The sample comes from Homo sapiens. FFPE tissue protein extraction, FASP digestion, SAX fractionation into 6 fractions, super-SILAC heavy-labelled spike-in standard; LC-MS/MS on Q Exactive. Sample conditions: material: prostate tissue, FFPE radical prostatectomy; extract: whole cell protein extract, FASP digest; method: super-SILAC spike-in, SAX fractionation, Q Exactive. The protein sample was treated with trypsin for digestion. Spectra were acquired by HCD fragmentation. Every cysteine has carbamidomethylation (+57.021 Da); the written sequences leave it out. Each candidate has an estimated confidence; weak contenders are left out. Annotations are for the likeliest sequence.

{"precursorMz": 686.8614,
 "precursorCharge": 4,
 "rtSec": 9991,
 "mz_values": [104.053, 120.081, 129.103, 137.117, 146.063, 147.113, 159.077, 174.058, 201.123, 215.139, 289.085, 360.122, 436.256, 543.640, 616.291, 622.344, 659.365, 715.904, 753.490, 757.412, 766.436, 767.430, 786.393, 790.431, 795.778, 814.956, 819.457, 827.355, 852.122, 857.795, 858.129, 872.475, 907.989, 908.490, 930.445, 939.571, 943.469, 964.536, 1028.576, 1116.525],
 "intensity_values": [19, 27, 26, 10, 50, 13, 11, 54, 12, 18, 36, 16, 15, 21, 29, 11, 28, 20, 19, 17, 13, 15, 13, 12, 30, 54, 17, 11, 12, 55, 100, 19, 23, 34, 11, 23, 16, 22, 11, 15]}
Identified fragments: 104.053 -> immonium M | 129.103 -> y1-H2O | 146.063 -> a1 | 147.113 -> y1 | 159.077 -> internal AS | 174.058 -> b1 | 201.123 -> internal SL | 215.139 -> internal TL | 289.085 -> b2 | 360.122 -> b3 | 543.640 -> y15 3+ | 659.365 -> y12 2+ | 715.904 -> y13 2+ | 766.436 -> y14 2+ | 795.778 -> y22 3+ | 814.956 -> y15 2+ | 819.457 -> y23 3+ | 857.795 -> y24 3+ | 858.129 -> y24 3+ isotope | 872.475 -> y16 2+ | 907.989 -> y17 2+ | 908.490 -> y17 2+ isotope | 964.536 -> y18 2+ | 1028.576 -> y19 2+ | 1116.525 -> b10
Top hit: (ac)-MDASLEKIADPTLAEMGKNLKEAVK
Conf.: 0.99
Theoretical neutral mass: 2743.4136 Da
Bonds covered: 12 of 24
Order taken from the database: S4-E6, A14-V24